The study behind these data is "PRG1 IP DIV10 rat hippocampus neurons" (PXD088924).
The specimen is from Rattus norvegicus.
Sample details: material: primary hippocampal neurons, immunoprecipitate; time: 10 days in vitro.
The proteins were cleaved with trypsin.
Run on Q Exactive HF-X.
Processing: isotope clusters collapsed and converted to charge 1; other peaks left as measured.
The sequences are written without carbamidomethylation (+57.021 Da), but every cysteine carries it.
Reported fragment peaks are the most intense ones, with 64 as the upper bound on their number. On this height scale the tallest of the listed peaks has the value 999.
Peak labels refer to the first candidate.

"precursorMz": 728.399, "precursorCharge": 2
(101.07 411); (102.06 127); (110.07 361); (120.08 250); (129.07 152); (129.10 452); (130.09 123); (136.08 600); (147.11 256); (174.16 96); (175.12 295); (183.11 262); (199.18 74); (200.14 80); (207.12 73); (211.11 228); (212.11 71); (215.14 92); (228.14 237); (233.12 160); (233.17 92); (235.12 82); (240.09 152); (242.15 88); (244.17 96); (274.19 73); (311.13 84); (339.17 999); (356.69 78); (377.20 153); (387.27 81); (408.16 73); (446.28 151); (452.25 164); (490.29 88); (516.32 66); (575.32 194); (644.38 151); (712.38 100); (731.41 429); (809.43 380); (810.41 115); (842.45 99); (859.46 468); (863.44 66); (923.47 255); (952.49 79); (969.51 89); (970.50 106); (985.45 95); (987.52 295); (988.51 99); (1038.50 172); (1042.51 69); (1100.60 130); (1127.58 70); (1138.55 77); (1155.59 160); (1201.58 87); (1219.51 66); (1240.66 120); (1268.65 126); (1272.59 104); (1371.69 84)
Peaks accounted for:
y1: 175.12
y3: 387.27
y4: 516.32
y6: 644.38
y7: 731.41
y8: 859.46
y9: 987.52
y10: 1100.60
b2: 228.14
y9-H2O: 969.51
y9-NH3: 970.50
b2-NH3: 211.11
b3-NH3: 339.17
b4-NH3: 452.25
b9-NH3: 923.47
a1: 101.07
a2: 200.14
internal QL: 242.15
imm. E: 102.06
Assignment: QVQLQQSGAEVLR
ID confidence: very high, 99%
Modifications: none
Molecular formula: C61H106N20O21
Theoretical neutral mass: 1454.7841 Da
Explained intensity: 42%
Bond coverage: 9 of 12
From protein: Ig-like domain-containing protein (A0ABK0LMJ7)
Taxon: Rattus norvegicus
Measured neutral mass: 1454.783 Da